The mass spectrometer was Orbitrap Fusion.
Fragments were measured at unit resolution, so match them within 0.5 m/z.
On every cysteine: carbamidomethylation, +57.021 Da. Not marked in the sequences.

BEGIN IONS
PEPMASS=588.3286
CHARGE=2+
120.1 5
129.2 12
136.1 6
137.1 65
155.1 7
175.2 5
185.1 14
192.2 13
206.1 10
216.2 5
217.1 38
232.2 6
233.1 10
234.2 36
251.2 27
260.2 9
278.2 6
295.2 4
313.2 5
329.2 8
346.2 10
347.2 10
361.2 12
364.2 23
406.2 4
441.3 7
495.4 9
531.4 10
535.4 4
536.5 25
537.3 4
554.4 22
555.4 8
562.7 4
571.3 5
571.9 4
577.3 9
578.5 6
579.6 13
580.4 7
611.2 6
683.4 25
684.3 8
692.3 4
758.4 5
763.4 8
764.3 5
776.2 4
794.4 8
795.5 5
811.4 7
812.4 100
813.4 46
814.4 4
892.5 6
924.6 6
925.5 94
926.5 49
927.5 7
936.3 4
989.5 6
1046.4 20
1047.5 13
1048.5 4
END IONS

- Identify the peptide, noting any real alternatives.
  NK(+8.01)IEELQQR(+10.01)
How sure: secure, 99%

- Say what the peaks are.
  185.1 → y1
233.1 → b2-H2O
234.2 → b2-NH3
251.2 → b2
295.2 → y2-H2O
313.2 → y2
346.2 → b3-H2O
364.2 → b3
441.3 → y3
531.4 → y8^2
554.4 → y4
555.4 → y4 isotope
579.6 → prec-H2O^2
683.4 → y5
684.3 → y5 isotope
794.4 → y6-H2O
812.4 → y6
813.4 → y6 isotope
925.5 → y7
926.5 → y7 isotope

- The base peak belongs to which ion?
  At m/z 812.4 the ion is y6, which denotes the last 6 residues (EELQQR), charge 1+.

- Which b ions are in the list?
  b2 and b3.

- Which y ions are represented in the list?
  y1, y2, y3, y4, y5, y6, y7 and y8.

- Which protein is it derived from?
  GRIP1-associated protein 1 (GRIPAP1, Q4V328), residues 258 to 266.